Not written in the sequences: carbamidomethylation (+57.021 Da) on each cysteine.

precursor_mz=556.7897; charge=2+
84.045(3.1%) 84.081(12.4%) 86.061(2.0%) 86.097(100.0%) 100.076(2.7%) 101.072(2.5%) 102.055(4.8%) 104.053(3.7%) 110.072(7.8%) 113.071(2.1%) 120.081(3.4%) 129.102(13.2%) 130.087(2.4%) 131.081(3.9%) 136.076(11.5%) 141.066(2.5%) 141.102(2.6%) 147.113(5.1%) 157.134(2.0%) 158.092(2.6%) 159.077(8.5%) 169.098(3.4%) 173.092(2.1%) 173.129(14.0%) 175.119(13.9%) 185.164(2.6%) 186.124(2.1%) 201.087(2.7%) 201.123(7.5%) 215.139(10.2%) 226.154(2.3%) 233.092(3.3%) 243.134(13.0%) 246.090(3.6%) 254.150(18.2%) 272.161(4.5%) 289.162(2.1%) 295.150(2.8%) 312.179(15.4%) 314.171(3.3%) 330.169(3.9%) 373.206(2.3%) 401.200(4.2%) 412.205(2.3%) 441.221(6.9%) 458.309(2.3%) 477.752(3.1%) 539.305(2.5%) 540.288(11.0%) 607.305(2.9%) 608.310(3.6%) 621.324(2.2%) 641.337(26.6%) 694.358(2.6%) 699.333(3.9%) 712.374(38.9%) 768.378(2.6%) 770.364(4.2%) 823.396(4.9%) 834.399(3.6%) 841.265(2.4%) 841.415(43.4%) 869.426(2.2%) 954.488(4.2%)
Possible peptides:
1) ASIEATVEHR 99%
Error: +2.4 ppm
Explained intensity: 75%
Cleavages seen: 8 of 9
Organism: Pseudoramibacter alactolyticus
Measured neutral mass: 1111.565 Da
Peak labels: y1 = 175.119 | y2 = 312.179 | y3 = 441.221 | y4 = 540.288 | y5 = 641.337 | y6 = 712.374 | y7 = 841.415 | y8++ = 477.752 | b2 = 159.077 | b3 = 272.161 | b4 = 401.200 | y1-NH3 = 158.092 | y2-NH3 = 295.150 | y6-H2O = 694.358 | y7-H2O++ = 412.205 | b2-H2O = 141.066 | b3-H2O = 254.150 | a2 = 131.081 | a4 = 373.206 | AT internal = 173.092 | SI-CO internal = 173.129 | EA internal = 201.087 | SI internal = 201.123 | IE-CO internal = 215.139 | IE internal = 243.134 | IEA internal = 314.171 | SIE internal = 330.169 | imm E-H2O = 84.045 | imm L/I = 86.097 | imm E = 102.055 | imm H = 110.072

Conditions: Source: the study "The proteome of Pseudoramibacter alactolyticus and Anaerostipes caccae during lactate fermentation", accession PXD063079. Species listed for the study: Anaerostipes caccae and Pseudoramibacter alactolyticus. Recorded for this sample: material: cells; time: mid-exponential phase. The protein sample was treated with trypsin for digestion. MS/MS on Q Exactive, fragmentation by HCD.